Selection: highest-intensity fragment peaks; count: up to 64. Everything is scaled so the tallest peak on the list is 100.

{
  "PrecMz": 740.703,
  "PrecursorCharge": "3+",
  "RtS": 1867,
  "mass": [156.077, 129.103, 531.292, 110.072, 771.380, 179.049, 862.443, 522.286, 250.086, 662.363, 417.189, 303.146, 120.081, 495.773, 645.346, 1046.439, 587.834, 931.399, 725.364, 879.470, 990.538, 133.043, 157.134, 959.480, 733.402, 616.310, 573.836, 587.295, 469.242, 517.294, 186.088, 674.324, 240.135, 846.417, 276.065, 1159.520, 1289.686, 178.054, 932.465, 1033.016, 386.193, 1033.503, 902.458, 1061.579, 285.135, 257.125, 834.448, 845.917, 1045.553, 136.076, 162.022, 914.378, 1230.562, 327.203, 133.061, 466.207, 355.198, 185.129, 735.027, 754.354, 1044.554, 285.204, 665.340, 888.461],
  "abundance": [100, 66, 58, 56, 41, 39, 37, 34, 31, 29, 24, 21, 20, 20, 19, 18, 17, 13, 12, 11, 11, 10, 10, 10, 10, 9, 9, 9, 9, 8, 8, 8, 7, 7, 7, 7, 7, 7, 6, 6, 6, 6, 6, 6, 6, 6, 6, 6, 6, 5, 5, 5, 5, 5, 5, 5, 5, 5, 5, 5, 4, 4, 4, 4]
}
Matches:
1. KRVYDAEKAIDC[+57.0215]PSGINFH	0.99
PTMs: carbamidomethylation on C12; Monoisotopic mass: 2219.0793 Da; Explained intensity: 75%; Measured neutral mass: 2219.087 Da; Order not shown by the fragments: K1-R2, V3-D5
Peak identities:
m/z 110.072: imm H
m/z 120.081: imm F
m/z 133.043: imm C(cam)
m/z 136.076: imm Y
m/z 156.077: y_1
m/z 157.134: int(AI-CO)
m/z 185.129: int(AI)
m/z 257.125: y_4-NH3^2
m/z 276.065: int(DC[+57.0215])
m/z 285.135: y_2-H2O
m/z 285.204: b_2
m/z 303.146: y_2
m/z 355.198: int(PSGI)
m/z 386.193: y_7^2
m/z 417.189: y_3
m/z 466.207: y_8^2
m/z 469.242: int(PSGIN)
m/z 495.773: b_8^2
m/z 522.286: b_9-H2O^2
m/z 531.292: b_9^2
m/z 587.295: y_5
m/z 587.834: b_10^2
m/z 616.310: int(PSGINF)
m/z 645.346: b_11^2
m/z 662.363: b_5
m/z 674.324: y_6
m/z 725.364: b_12^2
m/z 733.402: b_6
m/z 735.027: parent-NH3^3
m/z 754.354: y_7-NH3
m/z 771.380: y_7
m/z 834.448: a_7
m/z 845.917: b_15^2
m/z 846.417: b_15^2 M+1
m/z 862.443: b_7
m/z 902.458: b_16^2
m/z 914.378: y_8-NH3
m/z 959.480: b_17^2
m/z 990.538: b_8
m/z 1033.016: b_18^2
m/z 1044.554: b_9-NH3
m/z 1046.439: y_9
m/z 1061.579: b_9
m/z 1159.520: y_10
m/z 1230.562: y_11
m/z 1289.686: b_11

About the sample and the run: The analysed material came from Macrostomum lignano. Sample details: strain: DV1; material: tail tissue; extract: deglycosylated. For digestion, Lys-N was used. For these measurements the instrument was Q Exactive and fragmentation was done by HCD.